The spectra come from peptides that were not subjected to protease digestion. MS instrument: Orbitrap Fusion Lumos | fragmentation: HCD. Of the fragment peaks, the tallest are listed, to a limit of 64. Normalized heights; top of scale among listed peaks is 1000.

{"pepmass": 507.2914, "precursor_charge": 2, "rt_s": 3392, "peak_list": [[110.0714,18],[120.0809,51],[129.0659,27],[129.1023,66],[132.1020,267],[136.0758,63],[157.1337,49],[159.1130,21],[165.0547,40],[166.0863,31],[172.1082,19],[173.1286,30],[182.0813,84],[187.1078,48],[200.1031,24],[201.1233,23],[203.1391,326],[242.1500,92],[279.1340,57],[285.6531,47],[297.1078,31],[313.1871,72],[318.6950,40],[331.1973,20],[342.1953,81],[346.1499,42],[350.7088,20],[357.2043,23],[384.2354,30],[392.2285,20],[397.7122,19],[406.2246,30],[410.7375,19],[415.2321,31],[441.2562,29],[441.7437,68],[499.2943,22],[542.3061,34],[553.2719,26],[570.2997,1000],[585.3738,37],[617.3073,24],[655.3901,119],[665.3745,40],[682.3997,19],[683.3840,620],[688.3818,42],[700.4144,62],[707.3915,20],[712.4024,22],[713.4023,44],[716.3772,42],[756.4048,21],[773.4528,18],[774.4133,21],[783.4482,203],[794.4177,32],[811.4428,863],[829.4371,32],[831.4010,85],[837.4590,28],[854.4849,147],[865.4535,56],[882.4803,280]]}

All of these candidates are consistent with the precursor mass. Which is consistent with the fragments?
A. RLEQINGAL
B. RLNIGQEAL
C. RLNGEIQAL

RLNGEIQAL, option C.

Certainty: 0.99
Assignments: 132.1020 y1; 203.1391 y2; 331.1973 y3; 384.2354 b3; 441.2562 b4; 570.2997 b5; 285.6531 b5++; 683.3840 b6; 342.1953 b6++; 811.4428 b7; 406.2246 b7++; 882.4803 b8; 441.7437 b8++; 313.1871 y3-H2O; 553.2719 b5-NH3; 665.3745 b6-H2O; 794.4177 b7-NH3; 397.7122 b7-NH3++; 865.4535 b8-NH3; 542.3061 a5; 655.3901 a6; 783.4482 a7; 854.4849 a8; 172.1082 int. QA-CO; 200.1031 int. QA; 242.1500 int. IQ